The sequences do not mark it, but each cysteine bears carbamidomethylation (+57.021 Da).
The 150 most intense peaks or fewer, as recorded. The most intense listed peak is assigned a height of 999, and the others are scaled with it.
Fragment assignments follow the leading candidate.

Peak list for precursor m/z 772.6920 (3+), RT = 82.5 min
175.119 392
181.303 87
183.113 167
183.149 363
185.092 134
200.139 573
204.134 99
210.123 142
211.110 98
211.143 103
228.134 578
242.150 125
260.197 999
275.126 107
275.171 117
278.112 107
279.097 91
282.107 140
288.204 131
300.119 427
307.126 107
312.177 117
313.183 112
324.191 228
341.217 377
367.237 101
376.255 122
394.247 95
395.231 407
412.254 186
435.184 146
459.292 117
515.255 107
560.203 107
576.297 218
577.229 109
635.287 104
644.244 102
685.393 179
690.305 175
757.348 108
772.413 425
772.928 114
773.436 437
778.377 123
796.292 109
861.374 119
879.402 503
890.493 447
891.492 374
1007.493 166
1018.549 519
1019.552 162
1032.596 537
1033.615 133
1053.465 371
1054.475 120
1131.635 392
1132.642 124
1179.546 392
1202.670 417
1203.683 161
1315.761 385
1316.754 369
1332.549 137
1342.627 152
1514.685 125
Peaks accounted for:
- 183.149: a2
- 211.143: b2
- 260.197: y2
- 282.107: int. PSD-H2O
- 300.119: int. PSD
- 576.297: y5
- 690.305: b6
- 757.348: y14²⁺
- 879.402: y8
- 1007.493: y9
- 1053.465: y19²⁺
- 1179.546: y11
- 1342.627: y12
Peptide call: IPSDYNLGNYGDKTSDNSDIK (highly likely)
PTMs: none
Formula: C98H150N26O39
Backbone bonds with an ion: 9 of 20
Protein: Leucine-rich repeat-containing protein 7 (Lrrc7, Q80TE7)
Measured neutral mass: 2315.054 Da
Likely co-fragmented peptide: QVLALQSQLADTKK (2+), giving b2 228.134, b3 341.217, y3 376.255, b4 412.254, y8 890.493, y9 1018.549, y10 1131.635, y11 1202.670, y12 1315.761

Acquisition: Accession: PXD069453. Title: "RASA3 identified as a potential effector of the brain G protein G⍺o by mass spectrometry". The sample was obtained from Mus musculus. Experimental condition: material: whole brain lysate immunoprecipitate; treatment: control IgG IP; extract: gel plug in-gel tryptic digest. Digestion protease: trypsin. The measurements used Q Exactive Plus as the mass spectrometer and HCD for fragmentation.